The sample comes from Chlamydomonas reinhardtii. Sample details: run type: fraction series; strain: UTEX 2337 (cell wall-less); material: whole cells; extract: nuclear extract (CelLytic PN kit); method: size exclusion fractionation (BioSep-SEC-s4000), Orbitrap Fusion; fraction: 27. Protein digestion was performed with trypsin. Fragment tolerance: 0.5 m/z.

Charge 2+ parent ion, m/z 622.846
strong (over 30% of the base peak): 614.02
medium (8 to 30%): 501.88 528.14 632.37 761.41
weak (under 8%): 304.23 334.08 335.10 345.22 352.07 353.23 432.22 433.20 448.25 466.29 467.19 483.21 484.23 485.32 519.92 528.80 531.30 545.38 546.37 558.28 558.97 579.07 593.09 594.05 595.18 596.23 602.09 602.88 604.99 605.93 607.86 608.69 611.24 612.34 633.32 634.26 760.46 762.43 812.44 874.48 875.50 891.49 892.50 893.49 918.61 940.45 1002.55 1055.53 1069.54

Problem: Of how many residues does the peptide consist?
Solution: Peptide length = 11 residues.

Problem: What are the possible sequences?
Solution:
#1 EIKLETGEIGR (0.99)

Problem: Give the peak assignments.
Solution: 531.30 -> y5; 632.37 -> y6; 761.41 -> y7; 874.48 -> y8; 501.88 -> y9++; 558.28 -> y10++; 484.23 -> b4; 466.29 -> b4-H2O; 614.02 -> precursor-H2O++; 467.19 -> b4-H2O isotope; 485.32 -> b4 isotope; 762.43 -> y7 isotope; 875.50 -> y8 isotope

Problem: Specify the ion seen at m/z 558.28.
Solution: m/z 558.28 = y10++; the last 10 residues (IKLETGEIGR), charge 2+.

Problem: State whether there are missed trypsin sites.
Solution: Yes; the enzyme missed 1, after K3.

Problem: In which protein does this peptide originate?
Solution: polyribonucleotide nucleotidyltransferase (PNP, Q1G2Y1), residues 96 to 106; it is shared, with other genes numbering 1.

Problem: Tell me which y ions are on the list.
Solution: y5, y6, y7, y8, y9 and y10.